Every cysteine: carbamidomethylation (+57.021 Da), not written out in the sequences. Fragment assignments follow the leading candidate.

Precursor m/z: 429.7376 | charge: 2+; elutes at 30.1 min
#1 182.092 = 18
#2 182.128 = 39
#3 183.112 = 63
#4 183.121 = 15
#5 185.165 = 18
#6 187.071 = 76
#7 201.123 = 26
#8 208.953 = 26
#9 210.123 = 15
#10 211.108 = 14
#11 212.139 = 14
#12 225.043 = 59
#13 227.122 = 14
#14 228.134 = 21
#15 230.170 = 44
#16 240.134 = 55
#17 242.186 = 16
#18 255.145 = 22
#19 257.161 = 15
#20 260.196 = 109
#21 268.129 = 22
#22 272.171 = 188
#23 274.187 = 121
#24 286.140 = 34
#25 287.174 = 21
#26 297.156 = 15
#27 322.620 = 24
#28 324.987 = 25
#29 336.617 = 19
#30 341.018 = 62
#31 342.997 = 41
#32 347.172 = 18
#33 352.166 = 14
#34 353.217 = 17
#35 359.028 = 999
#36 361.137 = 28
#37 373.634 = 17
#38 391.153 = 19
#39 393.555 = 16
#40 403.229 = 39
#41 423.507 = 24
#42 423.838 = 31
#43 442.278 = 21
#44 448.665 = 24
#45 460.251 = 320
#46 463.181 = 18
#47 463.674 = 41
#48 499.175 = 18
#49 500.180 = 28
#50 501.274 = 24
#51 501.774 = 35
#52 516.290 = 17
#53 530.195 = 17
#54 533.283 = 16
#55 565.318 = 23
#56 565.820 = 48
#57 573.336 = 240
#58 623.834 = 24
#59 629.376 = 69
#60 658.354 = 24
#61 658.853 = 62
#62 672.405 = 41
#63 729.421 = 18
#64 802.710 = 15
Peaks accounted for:
274.187  y2
403.229  y3
460.251  y4
573.336  y5
287.174  y5^2
672.405  y6
729.421  y7
187.071  b2
286.140  b3
257.161  y2-NH3
268.129  b3-H2O
Peptide: EGVLGEVR
Chance of being right: 0.99
Theoretical neutral mass: 857.4607 Da
Precursor mass error: -0.0 ppm
Explained intensity: 26%
Backbone bonds with an ion: 6 of 7
Protein's organism: Chaetomium thermophilum
Stretches of unproven order: V7-R8

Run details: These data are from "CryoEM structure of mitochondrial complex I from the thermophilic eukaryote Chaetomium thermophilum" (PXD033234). The biological material was derived from Thermochaetoides thermophila. Sample details: material: purified mitochondrial complex I. Proteolysis: trypsin. MS instrument: Orbitrap Fusion Lumos | fragmentation: HCD.